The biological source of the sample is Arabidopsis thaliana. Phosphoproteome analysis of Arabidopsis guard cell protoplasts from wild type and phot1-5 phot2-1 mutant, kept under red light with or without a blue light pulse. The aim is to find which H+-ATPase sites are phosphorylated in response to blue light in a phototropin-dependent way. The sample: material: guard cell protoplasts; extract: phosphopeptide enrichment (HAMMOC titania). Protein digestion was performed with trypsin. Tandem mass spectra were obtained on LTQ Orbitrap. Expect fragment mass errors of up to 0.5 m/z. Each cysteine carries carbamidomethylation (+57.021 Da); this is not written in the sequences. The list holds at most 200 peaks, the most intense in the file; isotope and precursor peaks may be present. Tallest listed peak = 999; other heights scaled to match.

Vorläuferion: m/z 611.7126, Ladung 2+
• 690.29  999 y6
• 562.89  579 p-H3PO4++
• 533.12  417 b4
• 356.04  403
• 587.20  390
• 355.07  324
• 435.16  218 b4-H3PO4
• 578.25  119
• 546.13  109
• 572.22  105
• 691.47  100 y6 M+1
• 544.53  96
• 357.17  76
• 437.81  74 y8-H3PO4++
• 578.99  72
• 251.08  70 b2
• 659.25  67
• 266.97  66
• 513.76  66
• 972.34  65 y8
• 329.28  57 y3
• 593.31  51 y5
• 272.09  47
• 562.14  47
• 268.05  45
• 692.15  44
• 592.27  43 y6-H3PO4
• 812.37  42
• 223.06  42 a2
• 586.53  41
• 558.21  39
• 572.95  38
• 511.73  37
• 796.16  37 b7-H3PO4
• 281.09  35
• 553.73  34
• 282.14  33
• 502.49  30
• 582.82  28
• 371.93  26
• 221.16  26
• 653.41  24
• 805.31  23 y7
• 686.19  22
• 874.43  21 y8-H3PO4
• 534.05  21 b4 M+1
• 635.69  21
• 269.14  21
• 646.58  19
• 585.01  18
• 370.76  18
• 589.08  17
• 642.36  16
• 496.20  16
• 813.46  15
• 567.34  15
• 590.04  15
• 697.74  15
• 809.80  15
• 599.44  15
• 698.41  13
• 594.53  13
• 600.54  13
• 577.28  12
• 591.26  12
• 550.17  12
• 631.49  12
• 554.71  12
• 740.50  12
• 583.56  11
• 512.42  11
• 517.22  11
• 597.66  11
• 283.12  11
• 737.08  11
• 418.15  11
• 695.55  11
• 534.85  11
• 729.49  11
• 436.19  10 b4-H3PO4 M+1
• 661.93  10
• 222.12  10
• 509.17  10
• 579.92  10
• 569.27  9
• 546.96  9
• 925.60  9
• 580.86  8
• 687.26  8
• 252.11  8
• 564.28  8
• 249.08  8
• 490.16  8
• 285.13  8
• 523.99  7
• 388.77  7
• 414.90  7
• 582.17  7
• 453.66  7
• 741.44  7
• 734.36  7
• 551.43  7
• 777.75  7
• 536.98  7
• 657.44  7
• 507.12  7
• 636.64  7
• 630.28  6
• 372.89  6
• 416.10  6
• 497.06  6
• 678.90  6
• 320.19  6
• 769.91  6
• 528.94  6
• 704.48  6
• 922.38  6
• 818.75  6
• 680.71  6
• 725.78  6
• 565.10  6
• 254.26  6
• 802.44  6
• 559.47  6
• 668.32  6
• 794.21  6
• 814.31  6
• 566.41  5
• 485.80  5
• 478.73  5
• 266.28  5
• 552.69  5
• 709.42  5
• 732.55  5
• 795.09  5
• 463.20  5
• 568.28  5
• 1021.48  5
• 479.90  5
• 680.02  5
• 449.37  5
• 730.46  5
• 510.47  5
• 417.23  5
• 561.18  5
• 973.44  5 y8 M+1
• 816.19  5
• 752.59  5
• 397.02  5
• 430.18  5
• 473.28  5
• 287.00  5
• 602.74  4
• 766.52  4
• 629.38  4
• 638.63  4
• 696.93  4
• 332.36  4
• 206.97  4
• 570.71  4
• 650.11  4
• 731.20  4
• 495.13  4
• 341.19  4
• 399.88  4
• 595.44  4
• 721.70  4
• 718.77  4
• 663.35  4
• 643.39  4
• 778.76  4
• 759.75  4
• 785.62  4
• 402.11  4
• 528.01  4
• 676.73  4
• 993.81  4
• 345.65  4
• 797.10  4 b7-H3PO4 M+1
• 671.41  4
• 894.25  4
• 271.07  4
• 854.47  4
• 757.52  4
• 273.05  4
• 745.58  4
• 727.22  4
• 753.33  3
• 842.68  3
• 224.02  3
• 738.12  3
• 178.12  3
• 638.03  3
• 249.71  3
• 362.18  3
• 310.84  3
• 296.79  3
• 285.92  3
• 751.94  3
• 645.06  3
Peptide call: SYS[+79.9663]DPPS[+79.9663]PGR
Probability correct: 95%
Calculated monoisotopic mass: 1221.4104 Da
Share of listed intensity explained: 44%
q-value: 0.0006
Neutral mass: 1221.411 Da
Order taken from the database: S1-Y2, P6-S7, P8-R10